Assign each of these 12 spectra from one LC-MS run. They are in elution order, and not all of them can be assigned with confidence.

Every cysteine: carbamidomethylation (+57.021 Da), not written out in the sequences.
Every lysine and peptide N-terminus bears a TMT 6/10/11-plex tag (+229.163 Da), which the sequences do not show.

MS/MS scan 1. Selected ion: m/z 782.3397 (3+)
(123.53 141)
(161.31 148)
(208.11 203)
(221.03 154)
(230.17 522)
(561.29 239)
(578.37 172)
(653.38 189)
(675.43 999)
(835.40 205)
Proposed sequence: SENSSTQS[+79.9663]S[+79.9663]PEM[+15.9949]PTTK
Estimated confidence: 45%
Fragment matches: 230.17 tag ion; 578.37 y3; 675.43 y4; 835.40 b6

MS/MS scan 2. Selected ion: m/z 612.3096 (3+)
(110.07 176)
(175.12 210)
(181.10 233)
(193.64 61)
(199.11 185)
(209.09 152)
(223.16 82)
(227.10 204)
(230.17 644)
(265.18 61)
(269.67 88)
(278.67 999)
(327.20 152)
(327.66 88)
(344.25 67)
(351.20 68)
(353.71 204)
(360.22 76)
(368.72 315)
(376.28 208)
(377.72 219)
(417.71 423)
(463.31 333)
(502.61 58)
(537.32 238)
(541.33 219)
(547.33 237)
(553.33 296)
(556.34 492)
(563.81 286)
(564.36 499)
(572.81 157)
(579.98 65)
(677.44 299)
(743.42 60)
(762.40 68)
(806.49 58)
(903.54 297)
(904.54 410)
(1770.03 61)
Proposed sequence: RST[+79.9663]PT[+79.9663]PELTSK
Estimated confidence: 90%
Also possible: RS[+79.9663]TPT[+79.9663]PELTSK (confidence 5%)
Fragment matches under the best match: 193.64 b1++; 199.11 internal-PE-CO; 209.09 internal-PE-H2O; 227.10 internal-PE; 230.17 tag ion; 278.67 b3-H3PO4++; 327.20 b4-H3PO4++; 327.66 b3++; 376.28 y1; 417.71 b5-H3PO4++; 463.31 y2; 547.33 y3-NH3; 556.34 b3-H3PO4; 564.36 y3; 677.44 y4; 806.49 y5; 903.54 y6

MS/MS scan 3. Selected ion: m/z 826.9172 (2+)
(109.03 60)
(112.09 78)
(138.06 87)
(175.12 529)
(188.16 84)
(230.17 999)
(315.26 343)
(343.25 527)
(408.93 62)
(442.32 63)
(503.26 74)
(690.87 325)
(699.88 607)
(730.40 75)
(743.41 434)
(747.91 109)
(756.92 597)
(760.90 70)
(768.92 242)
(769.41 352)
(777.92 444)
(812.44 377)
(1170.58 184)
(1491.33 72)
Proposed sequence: IVGEDSPS[+79.9663]RLDR
Estimated confidence: 85%
Fragment matches: 112.09 R-NH3 immonium; 175.12 y1; 230.17 tag ion; 315.26 a1; 343.25 b1; 442.32 b2; 690.87 b11-H3PO4++; 743.41 b5; 777.92 p-H3PO4++; 812.44 b6-H2O

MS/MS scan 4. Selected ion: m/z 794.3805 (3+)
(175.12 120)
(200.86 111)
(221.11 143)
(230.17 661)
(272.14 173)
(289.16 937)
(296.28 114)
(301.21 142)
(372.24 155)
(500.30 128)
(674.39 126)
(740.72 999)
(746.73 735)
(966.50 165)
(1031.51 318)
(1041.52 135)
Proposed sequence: AAQQTKGS[+79.9663]YM[+15.9949]EVEDNR
Estimated confidence: 40%
Also possible: AAQQT[+79.9663]KGSYM[+15.9949]EVEDNR (confidence 25%); AAQQTKGSY[+79.9663]M[+15.9949]EVEDNR (confidence 20%)
Fragment matches under the best match: 175.12 y1; 230.17 tag ion; 272.14 y2-NH3; 289.16 y2; 301.21 b1; 372.24 b2; 500.30 b3

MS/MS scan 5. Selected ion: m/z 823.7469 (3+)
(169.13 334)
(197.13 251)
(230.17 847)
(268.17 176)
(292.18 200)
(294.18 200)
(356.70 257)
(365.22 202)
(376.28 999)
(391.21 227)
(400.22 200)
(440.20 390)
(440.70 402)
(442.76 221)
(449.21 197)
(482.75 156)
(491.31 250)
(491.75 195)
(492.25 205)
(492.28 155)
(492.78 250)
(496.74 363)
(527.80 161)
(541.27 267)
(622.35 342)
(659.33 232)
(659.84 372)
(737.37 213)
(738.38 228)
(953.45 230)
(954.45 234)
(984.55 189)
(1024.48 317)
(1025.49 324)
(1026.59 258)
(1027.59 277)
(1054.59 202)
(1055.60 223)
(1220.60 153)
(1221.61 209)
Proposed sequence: RQS[+79.9663]ESIAAPPVASEDMDK
Estimated confidence: 95%
Fragment matches: 169.13 internal-PV-CO; 197.13 internal-PV; 230.17 tag ion; 268.17 internal-PVA; 292.18 b3-H3PO4++; 294.18 internal-PPV; 356.70 b4-H3PO4++; 365.22 internal-APPV; 376.28 y1; 400.22 b5-H3PO4++; 440.20 b5-H2O++; 440.70 b5-H2O++ M+1; 449.21 b5++; 491.31 y2; 492.28 b7-H3PO4++; 496.74 b6-H2O++; 527.80 b8-H3PO4++; 541.27 b7++; 622.35 y3; 659.33 y10++; 659.84 y10++ M+1; 737.37 y4; 953.45 y6; 954.45 y6 M+1; 1024.48 y7; 1025.49 y7 M+1; 1054.59 b8-H3PO4; 1055.60 b8-H3PO4 M+1; 1220.60 y9; 1221.61 y9 M+1

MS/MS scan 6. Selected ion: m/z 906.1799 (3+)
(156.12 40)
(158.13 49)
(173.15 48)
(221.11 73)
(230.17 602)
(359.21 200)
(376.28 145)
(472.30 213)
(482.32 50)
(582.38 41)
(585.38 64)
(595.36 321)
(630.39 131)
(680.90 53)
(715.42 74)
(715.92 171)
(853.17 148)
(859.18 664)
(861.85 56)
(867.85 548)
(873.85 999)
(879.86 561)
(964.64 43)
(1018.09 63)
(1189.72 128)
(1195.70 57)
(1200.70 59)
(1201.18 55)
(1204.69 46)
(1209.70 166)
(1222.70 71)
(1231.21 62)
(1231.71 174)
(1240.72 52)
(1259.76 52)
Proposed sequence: ELITTKDTS[+79.9663]PEKTEK
Estimated confidence: 95%
Also possible: ELITTKDT[+79.9663]SPEKTEK (confidence 5%)
Fragment matches under the best match: 230.17 tag ion; 359.21 b1; 376.28 y1; 472.30 b2; 482.32 y4++; 585.38 b3; 595.36 y6++; 630.39 b7++; 680.90 b8++; 715.42 b9-H3PO4++; 1189.72 y6; 1259.76 b7

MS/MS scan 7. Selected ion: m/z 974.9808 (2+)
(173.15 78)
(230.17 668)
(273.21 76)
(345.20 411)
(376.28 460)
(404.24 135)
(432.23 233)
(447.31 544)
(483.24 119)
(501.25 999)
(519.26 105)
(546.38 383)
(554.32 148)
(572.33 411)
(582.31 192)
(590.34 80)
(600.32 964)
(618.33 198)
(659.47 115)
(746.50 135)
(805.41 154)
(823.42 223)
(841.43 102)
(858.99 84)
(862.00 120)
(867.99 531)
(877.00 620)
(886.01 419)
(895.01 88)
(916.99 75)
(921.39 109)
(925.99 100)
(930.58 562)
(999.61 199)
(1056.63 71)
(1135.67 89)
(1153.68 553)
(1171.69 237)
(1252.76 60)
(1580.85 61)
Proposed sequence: DSS[+79.9663]VPGS[+79.9663]PSSIVAK
Estimated confidence: 95%
Fragment matches: 230.17 tag ion; 345.20 b1; 376.28 y1; 404.24 a2; 432.23 b2; 447.31 y2; 501.25 b3-H3PO4; 546.38 y3; 600.32 b4-H3PO4; 659.47 y4; 746.50 y5; 921.39 b7-H3PO4; 925.99 p-H3PO4++; 930.58 y7; 999.61 y8-H3PO4; 1056.63 y9-H3PO4; 1153.68 y10-H3PO4; 1252.76 y11-H3PO4

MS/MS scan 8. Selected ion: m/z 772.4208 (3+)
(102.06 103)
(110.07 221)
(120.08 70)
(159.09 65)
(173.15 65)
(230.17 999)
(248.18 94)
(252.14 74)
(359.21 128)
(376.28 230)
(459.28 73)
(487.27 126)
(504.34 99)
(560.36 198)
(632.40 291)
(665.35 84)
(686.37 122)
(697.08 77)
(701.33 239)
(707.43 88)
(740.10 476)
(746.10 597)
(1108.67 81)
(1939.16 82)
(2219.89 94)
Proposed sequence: EQAQWT[+79.9663]PTKFPSK
Estimated confidence: 80%
Also possible: EQAQWTPT[+79.9663]KFPSK (confidence 15%)
Fragment matches under the best match: 102.06 E immonium; 120.08 F immonium; 159.09 W immonium; 230.17 tag ion; 359.21 b1; 376.28 y1; 459.28 a2; 487.27 b2; 560.36 y3; 686.37 b4; 707.43 y4

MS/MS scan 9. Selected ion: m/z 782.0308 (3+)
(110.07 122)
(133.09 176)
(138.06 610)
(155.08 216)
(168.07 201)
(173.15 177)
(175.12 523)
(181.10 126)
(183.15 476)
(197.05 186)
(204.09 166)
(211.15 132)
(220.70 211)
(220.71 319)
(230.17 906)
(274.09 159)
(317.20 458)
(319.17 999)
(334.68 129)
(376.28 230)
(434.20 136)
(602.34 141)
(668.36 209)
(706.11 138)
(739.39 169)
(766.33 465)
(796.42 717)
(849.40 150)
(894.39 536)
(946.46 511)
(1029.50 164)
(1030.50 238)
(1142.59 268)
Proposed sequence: SPS[+79.9663]GGAAGPLLT[+79.9663]PSQSLDGSR
Estimated confidence: 95%
Fragment matches: 155.08 internal-GP; 175.12 y1; 183.15 internal-PL-CO; 211.15 internal-PL; 230.17 tag ion; 317.20 b1; 319.17 y3; 434.20 y4; 668.36 b6-H3PO4; 739.39 b7-H3PO4; 766.33 b6; 796.42 b8-H3PO4; 849.40 y8; 894.39 b8; 946.46 y9; 1029.50 y10-H3PO4; 1142.59 y11-H3PO4

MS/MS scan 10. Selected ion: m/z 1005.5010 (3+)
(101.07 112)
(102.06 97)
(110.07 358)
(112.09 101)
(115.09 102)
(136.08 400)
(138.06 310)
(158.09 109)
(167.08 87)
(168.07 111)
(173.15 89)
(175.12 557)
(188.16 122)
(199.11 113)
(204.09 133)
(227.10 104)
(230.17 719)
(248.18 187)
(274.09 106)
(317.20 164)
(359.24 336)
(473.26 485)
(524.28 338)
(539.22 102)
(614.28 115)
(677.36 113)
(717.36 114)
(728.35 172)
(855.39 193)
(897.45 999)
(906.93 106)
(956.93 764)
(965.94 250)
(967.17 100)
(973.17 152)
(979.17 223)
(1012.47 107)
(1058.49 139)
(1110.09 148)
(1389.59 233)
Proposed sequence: SSSPEPVT[+79.9663]HLKWDDPYYDIAR
Estimated confidence: 55%
Also possible: SSS[+79.9663]PEPVTHLKWDDPYYDIAR (confidence 30%)
Fragment matches under the best match: 102.06 E immonium; 110.07 H immonium; 112.09 R-NH3 immonium; 136.08 Y immonium; 158.09 y1-NH3; 175.12 y1; 230.17 tag ion; 317.20 b1; 359.24 y3; 473.26 b3-H2O; 539.22 internal-DPYY; 717.36 b5; 897.45 y7; 1012.47 y8

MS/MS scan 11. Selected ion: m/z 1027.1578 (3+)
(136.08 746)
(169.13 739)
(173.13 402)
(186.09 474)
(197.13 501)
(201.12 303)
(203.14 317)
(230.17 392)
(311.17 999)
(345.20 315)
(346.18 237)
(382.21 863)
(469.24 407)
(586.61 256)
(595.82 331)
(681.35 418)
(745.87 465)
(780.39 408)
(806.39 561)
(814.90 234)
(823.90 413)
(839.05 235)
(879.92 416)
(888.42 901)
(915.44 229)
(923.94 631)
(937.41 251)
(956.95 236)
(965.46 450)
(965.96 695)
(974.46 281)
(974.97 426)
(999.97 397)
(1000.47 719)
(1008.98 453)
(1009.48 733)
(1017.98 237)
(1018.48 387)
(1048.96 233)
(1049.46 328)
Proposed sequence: DKEETEGNES[+79.9663]SEATSPVNAIYSLA
Estimated confidence: 80%
Also possible: DKEETEGNESS[+79.9663]EATSPVNAIYSLA (confidence 10%)
Fragment matches under the best match: 136.08 Y immonium; 203.14 y2; 230.17 tag ion; 311.17 internal-PVN; 345.20 b1; 382.21 internal-PVNA; 595.82 b6++; 681.35 b8++; 745.87 b9++; 780.39 b10-H3PO4++; 823.90 b11-H3PO4++; 888.42 b12-H3PO4++; 923.94 b13-H3PO4++; 937.41 b12++; 974.46 b14-H3PO4++; 974.97 b14-H3PO4++ M+1; 1017.98 b15-H3PO4++; 1018.48 b15-H3PO4++ M+1

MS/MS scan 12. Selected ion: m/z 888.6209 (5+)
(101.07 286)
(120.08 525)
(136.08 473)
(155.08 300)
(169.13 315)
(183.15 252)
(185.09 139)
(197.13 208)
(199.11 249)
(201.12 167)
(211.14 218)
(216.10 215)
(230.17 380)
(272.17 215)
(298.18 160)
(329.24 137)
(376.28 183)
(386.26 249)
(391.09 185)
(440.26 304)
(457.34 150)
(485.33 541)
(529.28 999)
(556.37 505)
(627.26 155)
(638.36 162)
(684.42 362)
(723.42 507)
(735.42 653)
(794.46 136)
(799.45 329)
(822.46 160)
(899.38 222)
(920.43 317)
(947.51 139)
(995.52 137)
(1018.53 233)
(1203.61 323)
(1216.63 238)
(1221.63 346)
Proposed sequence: VGVAQDTDDCDDFDISQLNLTPVTSTT[+79.9663]PSTNSPPTPAPR
Estimated confidence: 25%
Also possible: VGVAQDT[+79.9663]DDCDDFDISQLNLTPVTSTTPSTNSPPTPAPR (confidence 15%); VGVAQDTDDCDDFDISQLNLT[+79.9663]PVTSTTPSTNSPPTPAPR (confidence 15%); VGVAQDTDDCDDFDISQLNLTPVTST[+79.9663]TPSTNSPPTPAPR (confidence 5%)
Fragment matches under the best match: 101.07 Q immonium; 120.08 F immonium; 169.13 internal-PV-CO; 185.09 internal-PS; 197.13 internal-PV; 199.11 internal-TP; 201.12 internal-IS; 216.10 internal-SQ; 230.17 tag ion; 272.17 y2; 298.18 internal-TPV; 329.24 b1; 386.26 b2; 391.09 internal-DDC; 440.26 y4; 457.34 a3; 485.33 b3; 556.37 b4; 638.36 y6; 684.42 b5; 735.42 y7; 799.45 b6; 1203.61 y12-H2O; 1221.63 y12

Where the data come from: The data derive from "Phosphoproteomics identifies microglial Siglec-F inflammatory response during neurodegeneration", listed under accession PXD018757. The sample comes from Mus musculus. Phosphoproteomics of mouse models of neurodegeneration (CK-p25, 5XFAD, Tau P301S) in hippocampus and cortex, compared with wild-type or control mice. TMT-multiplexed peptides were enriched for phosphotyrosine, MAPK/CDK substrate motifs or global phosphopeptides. Experimental condition: method: TMT labelled, phosphopeptide enrichment, LC-MS/MS. Protease used: trypsin. The spectra were recorded with HCD fragmentation.